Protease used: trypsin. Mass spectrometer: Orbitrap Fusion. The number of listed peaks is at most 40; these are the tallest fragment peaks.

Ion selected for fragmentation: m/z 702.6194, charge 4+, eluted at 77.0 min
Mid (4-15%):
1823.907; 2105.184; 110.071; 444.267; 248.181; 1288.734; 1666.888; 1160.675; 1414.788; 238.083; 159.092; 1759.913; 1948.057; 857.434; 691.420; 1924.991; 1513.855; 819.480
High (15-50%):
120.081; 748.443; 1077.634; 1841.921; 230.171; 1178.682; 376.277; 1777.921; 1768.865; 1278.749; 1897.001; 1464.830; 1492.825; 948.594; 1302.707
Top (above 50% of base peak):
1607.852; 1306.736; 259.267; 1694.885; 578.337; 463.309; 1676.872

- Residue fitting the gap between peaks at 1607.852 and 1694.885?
  The step is 87.033; serine (S) has residue mass 87.032 and matches it.

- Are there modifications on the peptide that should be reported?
  Yes, the peptide has a TMT 6/10/11-plex tag on the N-terminus, a TMT 6/10/11-plex tag on K4, oxidation on M11, deamidation on N16 and a TMT 6/10/11-plex tag on K18.

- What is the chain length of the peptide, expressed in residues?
  A total of 18 residues.

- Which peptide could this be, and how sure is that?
  1. (+229.16)-VDFK(+229.16)ETQWDSM(+15.99)FAGLN(+0.98)SK(+229.16) (high, 98%)

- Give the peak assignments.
  - imm F, 120.08
- imm W, 159.09
- intact tag, 230.17
- y1, 376.28
- b2, 444.27
- y2, 463.31
- y3, 578.34
- y4, 691.42
- y5, 748.44
- y6, 819.48
- b4, 948.59
- b5, 1077.63
- b6-H2O, 1160.68
- b6, 1178.68
- a7, 1278.75
- b7-H2O, 1288.73
- b7, 1306.74
- a8, 1464.83
- b8, 1492.83
- b9, 1607.85
- a10, 1666.89
- b10-H2O, 1676.87
- b10, 1694.89
- b11-CH4SO, 1777.92
- b11-H2O, 1823.91
- b11, 1841.92
- b12-CH4SO, 1924.99